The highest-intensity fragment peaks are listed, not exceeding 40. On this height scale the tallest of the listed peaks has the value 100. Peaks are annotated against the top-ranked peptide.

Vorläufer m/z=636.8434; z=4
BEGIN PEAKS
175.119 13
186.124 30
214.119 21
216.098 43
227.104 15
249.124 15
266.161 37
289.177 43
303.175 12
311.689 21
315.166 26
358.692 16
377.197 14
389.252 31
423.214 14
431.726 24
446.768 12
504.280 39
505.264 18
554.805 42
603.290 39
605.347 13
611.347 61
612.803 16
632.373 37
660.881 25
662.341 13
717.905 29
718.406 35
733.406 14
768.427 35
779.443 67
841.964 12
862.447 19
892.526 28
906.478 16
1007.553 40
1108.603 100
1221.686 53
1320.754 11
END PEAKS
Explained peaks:
175.119,y(1)
389.252,y(3)
504.280,y(4)
632.373,y(5)
779.443,y(6)
892.526,y(7)
446.768,y(7)^2
1007.553,y(8)
1108.603,y(9)
554.805,y(9)^2
1221.686,y(10)
611.347,y(10)^2
1320.754,y(11)
660.881,y(11)^2
717.905,y(12)^2
768.427,y(13)^2
841.964,y(14)^2
906.478,y(15)^2
266.161,b(2)
605.347,b(5)
303.175,b(5)^2
733.406,b(6)
862.447,b(7)
431.726,b(7)^2
505.264,b(8)^2
612.803,b(10)^2
662.341,b(11)^2
186.124,y(3)-18^2
358.692,b(6)-17^2
423.214,b(7)-17^2
214.119,int(NV)
216.098,int(TN)
227.104,int(PE)
249.124,int(FT)
315.166,int(TNV)
718.406,y(12)^2 13C
Sequences that fit: {"HKPELQEFTNVITDIFKDLTR": "99%"}
Monoisotopic mass: 2543.3384 Da
Precursor mass error: +2.4 ppm
Matched intensity: 90%
Backbone bonds with an ion: 16 of 20
Stretches of unproven order: H1-K2, P3-L5, L19-T20

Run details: The biological source of the sample is Bombyx mori. Recorded for this sample: material: whole animal; time: pupa, day 3 post-pupation; stage: pupa. Peptides were generated by digestion with trypsin. Instrument: Orbitrap Exploris 480 (fragmentation by HCD).